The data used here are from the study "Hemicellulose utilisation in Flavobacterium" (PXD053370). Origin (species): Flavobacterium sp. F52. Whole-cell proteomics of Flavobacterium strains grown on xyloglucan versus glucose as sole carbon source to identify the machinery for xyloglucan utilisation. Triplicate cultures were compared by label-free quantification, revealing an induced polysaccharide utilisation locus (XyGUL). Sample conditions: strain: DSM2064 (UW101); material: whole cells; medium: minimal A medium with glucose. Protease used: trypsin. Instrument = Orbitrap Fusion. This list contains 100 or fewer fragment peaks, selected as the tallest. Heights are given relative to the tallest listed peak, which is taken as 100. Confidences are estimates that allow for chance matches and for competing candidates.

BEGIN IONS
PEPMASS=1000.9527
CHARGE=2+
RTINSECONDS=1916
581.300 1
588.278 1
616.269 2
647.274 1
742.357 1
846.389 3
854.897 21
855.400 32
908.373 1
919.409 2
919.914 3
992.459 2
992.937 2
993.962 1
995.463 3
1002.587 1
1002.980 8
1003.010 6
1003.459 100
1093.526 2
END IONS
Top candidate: YEPEQNFVSYYYKDR, probability 0.90
PTMs: none | Calculated monoisotopic mass: 1999.8952 Da | Matched intensity: 34% | Cleavages seen: 4 of 14 | Order taken from the database: P3-F7, V8-Y11, Y12-R15
Annotation: 581.300 (y4), 1093.526 (y8), 854.897 (y13^2+), 919.409 (y14^2+ +E), 908.373 (b7), 846.389 (y13-NH3^2+), 855.400 (y13^2+ 13C), 919.914 (y14^2+ 13C)